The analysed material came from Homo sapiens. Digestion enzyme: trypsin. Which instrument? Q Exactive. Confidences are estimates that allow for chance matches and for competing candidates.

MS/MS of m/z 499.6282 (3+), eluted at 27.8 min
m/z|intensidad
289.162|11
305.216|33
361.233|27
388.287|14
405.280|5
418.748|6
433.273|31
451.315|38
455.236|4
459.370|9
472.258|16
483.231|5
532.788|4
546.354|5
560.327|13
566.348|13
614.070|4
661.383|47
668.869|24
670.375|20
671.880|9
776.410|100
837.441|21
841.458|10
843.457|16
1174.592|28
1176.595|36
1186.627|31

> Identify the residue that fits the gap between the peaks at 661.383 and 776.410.
Here the gap is 115.027, a match for aspartate (D) with its residue mass of 115.027.

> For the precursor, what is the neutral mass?
Multiplying (m/z − 1.00728) by 3 gives a neutral mass of 1495.863 Da.

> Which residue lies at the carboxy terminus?
K = lysine.

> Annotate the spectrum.
305.216: whole tag | 361.233: y3 2+ | 405.280: a1 | 418.748: y4 2+ | 433.273: b1 | 451.315: y1 | 546.354: b2 | 661.383: b3 | 776.410: b4

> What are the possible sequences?
(tmtpro)-QIDDNRK(tmtpro)
Match probability: 95%

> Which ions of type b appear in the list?
b1, b2, b3 and b4.